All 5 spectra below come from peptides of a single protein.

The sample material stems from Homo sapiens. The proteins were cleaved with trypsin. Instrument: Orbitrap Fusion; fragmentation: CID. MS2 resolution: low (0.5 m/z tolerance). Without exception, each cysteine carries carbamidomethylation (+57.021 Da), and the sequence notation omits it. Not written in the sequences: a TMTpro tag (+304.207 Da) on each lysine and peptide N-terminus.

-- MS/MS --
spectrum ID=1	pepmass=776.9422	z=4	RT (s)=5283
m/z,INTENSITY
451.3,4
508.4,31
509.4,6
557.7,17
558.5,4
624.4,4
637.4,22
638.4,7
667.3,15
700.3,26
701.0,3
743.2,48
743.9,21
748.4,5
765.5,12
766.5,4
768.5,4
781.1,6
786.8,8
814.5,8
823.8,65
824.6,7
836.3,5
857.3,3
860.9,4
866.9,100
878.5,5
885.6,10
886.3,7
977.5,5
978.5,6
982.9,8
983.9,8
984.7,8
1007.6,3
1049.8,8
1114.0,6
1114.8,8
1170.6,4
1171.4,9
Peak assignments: 451.3: y1, 508.4: y2, 509.4: y2 iso1, 637.4: y3, 638.4: y3 iso1, 667.3: b9+++, 700.3: b10+++, 743.2: b11+++, 748.4: y4-NH3, 765.5: y4, 766.5: y4 iso1, 823.8: b13+++, 866.9: b14+++, 878.5: y5, 885.6: b15+++ or y15-H2O+++, 1007.6: y6, 1049.8: b10++
Likeliest peptide: QKEKEDAQEVELQEGK (0.99)

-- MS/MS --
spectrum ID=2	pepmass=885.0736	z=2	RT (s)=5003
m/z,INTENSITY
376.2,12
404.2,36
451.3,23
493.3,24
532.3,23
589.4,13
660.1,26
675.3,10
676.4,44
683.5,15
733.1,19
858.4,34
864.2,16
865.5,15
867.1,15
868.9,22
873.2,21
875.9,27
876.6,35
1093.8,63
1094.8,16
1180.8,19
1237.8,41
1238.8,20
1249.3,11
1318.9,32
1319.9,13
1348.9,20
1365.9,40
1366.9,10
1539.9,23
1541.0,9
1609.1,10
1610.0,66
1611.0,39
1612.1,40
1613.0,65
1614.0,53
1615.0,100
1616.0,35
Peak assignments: 376.2: a1, 404.2: b1, 451.3: y1, 532.3: b2, 589.4: b3, 660.1: b7++, 676.4: b4, 683.5: y7++, 875.9: prec-H2O++, 1093.8: y4, 1094.8: y4 iso1, 1180.8: y5, 1237.8: y6, 1238.8: y6 iso1, 1318.9: b7, 1319.9: b7 iso1, 1348.9: y7-NH3, 1365.9: y7, 1366.9: y7 iso1
Likeliest peptide: VQGSPLKK (0.99)

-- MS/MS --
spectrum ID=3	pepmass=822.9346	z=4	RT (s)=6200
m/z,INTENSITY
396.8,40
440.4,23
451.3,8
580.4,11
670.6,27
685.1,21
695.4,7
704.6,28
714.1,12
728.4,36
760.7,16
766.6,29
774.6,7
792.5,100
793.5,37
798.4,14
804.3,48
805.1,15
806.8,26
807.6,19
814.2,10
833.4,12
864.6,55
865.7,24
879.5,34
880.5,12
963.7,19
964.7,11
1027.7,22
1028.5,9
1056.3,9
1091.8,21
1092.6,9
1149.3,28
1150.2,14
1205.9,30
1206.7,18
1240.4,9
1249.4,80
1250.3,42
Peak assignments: 396.8: y4++, 440.4: y5++, 451.3: y1, 580.4: y2, 670.6: b6++, 695.4: y3, 714.1: b7++, 774.6: y4-H2O, 792.5: y4, 793.5: y4 iso1, 806.8: b9++, 864.6: b10++, 879.5: y5, 880.5: y5 iso1, 963.7: b12++, 1027.7: b13++, 1056.3: b14++, 1091.8: b15++, 1149.3: b16++, 1205.9: b17++, 1249.4: b18++
Likeliest peptide: LKETCVSGEDPTQGADLSPDEK (0.99)

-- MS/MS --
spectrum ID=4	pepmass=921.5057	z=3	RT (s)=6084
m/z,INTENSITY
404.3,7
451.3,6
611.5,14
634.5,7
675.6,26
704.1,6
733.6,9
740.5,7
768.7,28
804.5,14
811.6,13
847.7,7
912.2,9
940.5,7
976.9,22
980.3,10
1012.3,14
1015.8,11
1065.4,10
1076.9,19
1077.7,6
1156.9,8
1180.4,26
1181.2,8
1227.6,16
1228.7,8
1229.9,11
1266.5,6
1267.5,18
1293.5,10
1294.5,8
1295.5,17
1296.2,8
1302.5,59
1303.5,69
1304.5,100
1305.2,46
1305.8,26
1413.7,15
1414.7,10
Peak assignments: 404.3: b1, 451.3: y1, 611.5: y2, 634.5: b3, 675.6: b7++, 704.1: b8++, 733.6: b4, 740.5: y3, 768.7: b9++, 804.5: b5, 811.6: y4, 847.7: b11++, 912.2: b12++, 940.5: y5, 976.9: b13++, 980.3: y12++, 1012.3: b14++, 1015.8: y13++, 1065.4: y14++, 1076.9: b15++, 1156.9: b16++, 1180.4: y16++, 1227.6: y8, 1228.7: y8 iso1, 1413.7: y10, 1414.7: y10 iso1
Likeliest peptide: VTEVALKGEGTEEAECK (0.99)

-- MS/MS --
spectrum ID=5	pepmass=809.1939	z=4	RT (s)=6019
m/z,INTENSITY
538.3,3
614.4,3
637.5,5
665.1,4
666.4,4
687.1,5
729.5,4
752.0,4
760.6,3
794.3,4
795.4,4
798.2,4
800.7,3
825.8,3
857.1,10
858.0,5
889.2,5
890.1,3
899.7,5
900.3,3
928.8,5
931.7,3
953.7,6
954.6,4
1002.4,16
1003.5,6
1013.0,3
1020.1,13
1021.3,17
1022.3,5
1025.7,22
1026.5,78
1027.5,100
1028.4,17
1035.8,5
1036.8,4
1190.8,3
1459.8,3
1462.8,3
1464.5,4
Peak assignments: 538.3: y2, 614.4: y5++, 637.5: b9++, 666.4: y3, 687.1: b10++, 729.5: y7++, 760.6: b11++, 795.4: y4, 857.1: b17+++, 931.7: y10++, 953.7: b14++, 1021.3: b7-H2O, 1022.3: b7-H2O iso1
Likeliest peptide: ERPPAPSSFVFQEETKEQSK (0.99)

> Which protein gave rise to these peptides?
A-kinase anchor protein 12 (AKAP12, Q02952).